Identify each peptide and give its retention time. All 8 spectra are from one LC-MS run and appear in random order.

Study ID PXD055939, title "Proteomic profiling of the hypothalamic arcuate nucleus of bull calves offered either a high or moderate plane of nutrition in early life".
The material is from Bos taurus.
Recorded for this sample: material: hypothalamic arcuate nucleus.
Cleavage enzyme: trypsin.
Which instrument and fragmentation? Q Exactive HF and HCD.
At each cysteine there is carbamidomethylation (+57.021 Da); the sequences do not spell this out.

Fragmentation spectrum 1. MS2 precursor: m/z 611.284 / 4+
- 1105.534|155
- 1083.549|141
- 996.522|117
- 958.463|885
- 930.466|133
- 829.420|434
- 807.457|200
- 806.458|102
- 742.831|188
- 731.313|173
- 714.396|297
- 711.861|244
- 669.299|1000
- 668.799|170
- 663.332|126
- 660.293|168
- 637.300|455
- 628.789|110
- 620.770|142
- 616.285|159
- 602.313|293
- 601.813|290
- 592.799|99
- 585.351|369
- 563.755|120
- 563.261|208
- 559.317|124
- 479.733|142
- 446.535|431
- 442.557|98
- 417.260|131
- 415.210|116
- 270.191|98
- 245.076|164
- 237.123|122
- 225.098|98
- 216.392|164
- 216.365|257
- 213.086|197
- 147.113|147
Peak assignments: y(1) +K 147.11, y(5) 616.29, y(6) +N(+0.98) 731.31, y(10)^2+ 563.26, y(11)^2+ +D 620.77, y(12)^2+ +P 669.30, y(12)^3+ 446.54, y(13)^2+ +F 742.83, b(2) +LR 270.19, b(3) +F 417.26, b(5) +PA 585.35, b(6) +E 714.40, b(7) +D 829.42, b(7)^2+ 415.21, b(8) +E 958.46, b(8)^2+ 479.73, b(9) +F 1105.53, y(12)-CH4SO^2+ 637.30, y(12)-H2O^2+ 660.29, a(8) 930.47, int(PD) 213.09, int(ED) 245.08
Matches: {"LRFPAEDEFPDLSGHN(+0.98)NHM(+15.99)AK": "90%", "LRFPAEDEFPDLSGHNN(+0.98)HM(+15.99)AK": "10%"}
The peaks do not settle the modification site.
RT: 70.2 min

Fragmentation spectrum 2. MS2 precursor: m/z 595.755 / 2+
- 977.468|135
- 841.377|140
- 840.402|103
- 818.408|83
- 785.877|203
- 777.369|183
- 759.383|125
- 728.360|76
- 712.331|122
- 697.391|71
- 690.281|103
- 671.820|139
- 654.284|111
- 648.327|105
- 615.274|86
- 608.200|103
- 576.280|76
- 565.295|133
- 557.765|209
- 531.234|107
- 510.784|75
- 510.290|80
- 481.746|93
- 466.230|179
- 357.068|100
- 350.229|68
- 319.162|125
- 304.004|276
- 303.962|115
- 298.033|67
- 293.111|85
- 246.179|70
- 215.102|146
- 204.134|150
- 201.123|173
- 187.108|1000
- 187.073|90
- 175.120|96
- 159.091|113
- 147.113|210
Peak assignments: y(1) +K 147.11, y(2) +G 204.13, y(3) +D 319.16, y(4) +F 466.23, y(5) +V 565.30, y(6) +M(+15.99) 712.33, y(7) +E 841.38, y(9)^2+ +GY 531.23, b(2) +EG 187.07, y(2)-NH3 187.11, b(5)-H2O 608.20, int(YE) 293.11
Matches: {"EGYEM(+15.99)VFDGK": "99%"}
RT: 47.1 min

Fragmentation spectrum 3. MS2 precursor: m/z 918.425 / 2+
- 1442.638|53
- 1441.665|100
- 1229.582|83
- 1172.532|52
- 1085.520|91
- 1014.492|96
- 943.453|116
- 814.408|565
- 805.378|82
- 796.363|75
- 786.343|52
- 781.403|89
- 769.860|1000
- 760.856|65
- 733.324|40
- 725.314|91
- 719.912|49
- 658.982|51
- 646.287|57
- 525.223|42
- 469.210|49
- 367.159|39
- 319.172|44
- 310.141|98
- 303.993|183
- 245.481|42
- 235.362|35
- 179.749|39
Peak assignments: y(3) +GSR 319.17, y(8) 814.41, y(9) +E 943.45, y(10) +A 1014.49, y(11) +A 1085.52, y(13) +GS 1229.58, y(15) +PN(+0.98) 1441.67, y(16)^2+ +P 769.86, y(17)^2+ +A 805.38, y(16)-H2O^2+ 760.86, y(17)-H2O^2+ 796.36, b(7)-H2O 646.29, b(8)-H2O 733.32, int(PPN(+0.98)) 310.14
Matches: {"EPAPPN(+0.98)GSAAEPPATEGSR": "95%"}
RT: 30.4 min

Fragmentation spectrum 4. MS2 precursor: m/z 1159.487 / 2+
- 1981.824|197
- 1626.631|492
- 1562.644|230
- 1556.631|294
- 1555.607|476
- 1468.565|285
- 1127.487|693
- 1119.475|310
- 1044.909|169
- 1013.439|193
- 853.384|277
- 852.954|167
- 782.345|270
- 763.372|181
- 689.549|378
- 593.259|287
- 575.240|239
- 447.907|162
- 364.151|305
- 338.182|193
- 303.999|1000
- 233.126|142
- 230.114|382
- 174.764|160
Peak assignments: y(2) +YR 338.18, y(5) +EEW 782.35, y(6) +A 853.38, y(8) +HE 1119.48, y(11) +SN(+0.98)M(+15.99) 1468.57, y(12) +S 1555.61, y(13) +A 1626.63, b(2) +TQ 230.11, b(5) +YEA 593.26, b(7) +VA 763.37, y(13)-CH4SO 1562.64, b(5)-H2O 575.24, parent-CH4SO^2+ 1127.49, int(YEA) 364.15
Matches: {"TQYEAVASSN(+0.98)M(+15.99)HEAEEWYR": "95%"}
RT: 56.4 min

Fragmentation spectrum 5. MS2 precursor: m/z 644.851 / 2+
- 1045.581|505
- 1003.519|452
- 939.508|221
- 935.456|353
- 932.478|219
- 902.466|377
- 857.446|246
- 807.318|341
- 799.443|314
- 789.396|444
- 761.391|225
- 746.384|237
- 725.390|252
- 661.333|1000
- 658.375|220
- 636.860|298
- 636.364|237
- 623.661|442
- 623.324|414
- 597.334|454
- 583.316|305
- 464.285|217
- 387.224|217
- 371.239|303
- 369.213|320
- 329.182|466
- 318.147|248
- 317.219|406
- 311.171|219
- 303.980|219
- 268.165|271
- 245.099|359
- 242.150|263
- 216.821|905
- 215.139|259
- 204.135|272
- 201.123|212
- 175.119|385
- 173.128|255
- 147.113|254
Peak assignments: y(1) +R 175.12, y(5) 661.33, y(6) +Q 789.40, y(7) +L 902.47, y(8) +T 1003.52, b(4) 387.22, y(5)-CH4SO 597.33, y(6)-CH4SO 725.39, b(3)-H2O 268.17, b(4)-H2O 369.21
Matches: {"ATITLQPM(+15.99)EIR": "85%", "ATITLQP(+15.99)MEIR": "15%"}
The peaks do not settle the modification site.
RT: 56.8 min

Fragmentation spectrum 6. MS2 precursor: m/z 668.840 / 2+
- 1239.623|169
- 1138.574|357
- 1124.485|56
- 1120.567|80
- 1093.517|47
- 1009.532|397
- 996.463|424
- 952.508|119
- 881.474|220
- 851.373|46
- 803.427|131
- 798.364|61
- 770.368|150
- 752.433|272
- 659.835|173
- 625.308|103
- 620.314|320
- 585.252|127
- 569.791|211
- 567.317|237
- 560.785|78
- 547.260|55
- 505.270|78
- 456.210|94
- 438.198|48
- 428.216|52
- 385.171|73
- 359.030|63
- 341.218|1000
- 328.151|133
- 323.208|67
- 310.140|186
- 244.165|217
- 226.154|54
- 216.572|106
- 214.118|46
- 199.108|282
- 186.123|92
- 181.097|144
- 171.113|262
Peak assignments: y(2) +PK 244.17, y(3) +P 341.22, y(5) +PE 567.32, y(7) +GK 752.43, y(8) +E 881.47, y(9) +A 952.51, y(10) +G 1009.53, y(10)^2+ 505.27, y(11) +E 1138.57, y(11)^2+ 569.79, y(12) +T 1239.62, y(12)^2+ 620.31, b(2) +PT 199.11, b(3) +E 328.15, b(4) +G 385.17, b(5) +A 456.21, b(6) +E 585.25, b(8) +GK 770.37, b(10) +PE 996.46, b(11) +P 1093.52, b(11)^2+ 547.26, y(2)-H2O 226.15, y(3)-H2O 323.21, y(11)-H2O 1120.57, y(11)-H2O^2+ 560.79, b(2)-H2O 181.10, b(3)-H2O 310.14, b(5)-H2O 438.20, a(2) 171.11, a(5) 428.22, parent-H2O^2+ 659.84, int(GK) 186.12
Matches: {"PTEGAEGKPEPPK": "99%"}
RT: 24.7 min

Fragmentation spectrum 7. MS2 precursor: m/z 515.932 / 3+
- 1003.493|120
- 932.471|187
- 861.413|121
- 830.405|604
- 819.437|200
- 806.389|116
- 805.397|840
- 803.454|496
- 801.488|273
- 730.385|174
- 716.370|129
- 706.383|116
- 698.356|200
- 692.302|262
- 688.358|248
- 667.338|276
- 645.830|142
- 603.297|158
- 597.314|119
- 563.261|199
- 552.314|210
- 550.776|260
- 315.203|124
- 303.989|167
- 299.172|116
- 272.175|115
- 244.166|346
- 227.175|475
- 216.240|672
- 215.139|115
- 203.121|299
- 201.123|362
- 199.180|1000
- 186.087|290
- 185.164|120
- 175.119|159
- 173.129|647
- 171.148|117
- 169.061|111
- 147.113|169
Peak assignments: y(1) +R 175.12, y(5) 597.31, y(6) +T 698.36, y(7) +Y 861.41, y(8) +A 932.47, y(9) +A 1003.49, y(10)^2+ +P 550.78, b(2) +AN 186.09, b(3) +L 299.17, b(2)-NH3 169.06, b(8)-H2O 830.41
Matches: {"ANLFPAAYTGVHER": "99%"}
RT: 60.8 min

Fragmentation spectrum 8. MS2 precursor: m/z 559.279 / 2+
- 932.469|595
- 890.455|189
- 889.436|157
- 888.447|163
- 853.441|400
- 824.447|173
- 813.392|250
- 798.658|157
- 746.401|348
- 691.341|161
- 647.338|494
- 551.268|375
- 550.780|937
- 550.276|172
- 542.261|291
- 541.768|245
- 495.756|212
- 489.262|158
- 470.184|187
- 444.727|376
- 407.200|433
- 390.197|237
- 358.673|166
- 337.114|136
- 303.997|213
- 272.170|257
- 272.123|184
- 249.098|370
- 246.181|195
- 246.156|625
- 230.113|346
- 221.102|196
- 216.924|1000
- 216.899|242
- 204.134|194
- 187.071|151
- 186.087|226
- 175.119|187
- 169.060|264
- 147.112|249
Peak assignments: y(1) +K 147.11, y(2) +G 204.13, y(4) +AN(+0.98) 390.20, y(5) +V 489.26, y(7) +SA 647.34, y(8) +V 746.40, y(10) +GE 932.47, b(2) +GQ 186.09, b(2)-NH3 169.06, parent-H2O^2+ 550.28
Matches: {"GQGEVSAVAN(+0.98)GK": "95%"}
RT: 22.4 min